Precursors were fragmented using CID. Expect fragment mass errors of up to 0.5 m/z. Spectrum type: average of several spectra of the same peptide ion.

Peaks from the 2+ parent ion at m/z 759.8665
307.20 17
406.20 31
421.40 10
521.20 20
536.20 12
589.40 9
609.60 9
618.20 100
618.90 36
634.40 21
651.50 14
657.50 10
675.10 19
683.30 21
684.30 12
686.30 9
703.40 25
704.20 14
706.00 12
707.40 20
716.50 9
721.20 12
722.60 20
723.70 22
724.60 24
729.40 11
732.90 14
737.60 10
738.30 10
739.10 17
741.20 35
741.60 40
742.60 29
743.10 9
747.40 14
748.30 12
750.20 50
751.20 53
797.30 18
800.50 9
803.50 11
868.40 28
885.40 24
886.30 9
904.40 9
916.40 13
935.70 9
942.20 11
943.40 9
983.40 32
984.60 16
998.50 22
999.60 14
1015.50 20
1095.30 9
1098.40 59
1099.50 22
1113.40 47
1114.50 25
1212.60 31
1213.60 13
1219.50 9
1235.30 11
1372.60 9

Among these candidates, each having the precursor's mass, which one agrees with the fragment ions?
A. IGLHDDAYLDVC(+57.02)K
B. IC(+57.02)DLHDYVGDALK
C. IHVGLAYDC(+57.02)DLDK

(A)
Ion types: b and y; matched: 21 for A, 2 for B and 4 for C.

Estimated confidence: 99%
What each peak is: 307.20 [y2 +C(+57.02)K], 406.20 [y3 +V], 521.20 [y4 +D], 634.40 [y5 +L], 797.30 [y6 +Y], 868.40 [y7 +A], 983.40 [y8 +D], 1098.40 [y9 +D], 618.20 [y10++ +H], 675.10 [y11++ +L], 703.40 [y12++ +G], 536.20 [b5], 885.40 [b8 +DAY], 998.50 [b9 +L], 1113.40 [b10 +D], 1212.60 [b11 +V], 1372.60 [b12 +C(+57.02)], 751.20 [precursor-H2O++], 886.30 [b8 isotope], 984.60 [y8 isotope], 999.60 [b9 isotope], 1099.50 [y9 isotope], 1114.50 [b10 isotope], 1213.60 [b11 isotope]